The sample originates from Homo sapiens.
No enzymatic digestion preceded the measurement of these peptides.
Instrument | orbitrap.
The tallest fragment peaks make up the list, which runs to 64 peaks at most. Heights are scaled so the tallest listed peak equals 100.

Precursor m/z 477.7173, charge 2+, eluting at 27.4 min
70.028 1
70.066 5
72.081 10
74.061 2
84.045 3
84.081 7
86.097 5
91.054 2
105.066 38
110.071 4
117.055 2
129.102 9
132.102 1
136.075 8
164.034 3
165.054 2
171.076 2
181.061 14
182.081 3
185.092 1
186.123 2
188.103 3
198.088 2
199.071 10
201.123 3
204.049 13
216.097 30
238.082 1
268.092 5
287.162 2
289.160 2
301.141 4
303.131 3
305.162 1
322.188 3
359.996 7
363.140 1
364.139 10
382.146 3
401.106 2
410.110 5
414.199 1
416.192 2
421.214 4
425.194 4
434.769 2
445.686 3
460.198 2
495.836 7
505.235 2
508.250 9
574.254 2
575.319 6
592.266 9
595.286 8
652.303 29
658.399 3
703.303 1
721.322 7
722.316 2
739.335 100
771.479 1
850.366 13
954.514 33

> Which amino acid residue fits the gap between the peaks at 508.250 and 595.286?
The interval measures 87.036 and matches serine (S), residue mass 87.032.

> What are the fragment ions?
{"322.188": "y2", "508.250": "y4", "595.286": "y5", "652.303": "y6", "739.335": "y7", "216.097": "b2", "303.131": "b3", "305.162": "y2-NH3", "721.322": "y7-H2O", "722.316": "y7-NH3", "850.366": "y8-NH3", "425.194": "y8-H2O²⁺", "198.088": "b2-H2O", "199.071": "b2-NH3", "188.103": "a2", "84.045": "imm E-H2O"}

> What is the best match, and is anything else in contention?
SQSGSGERF [0.99]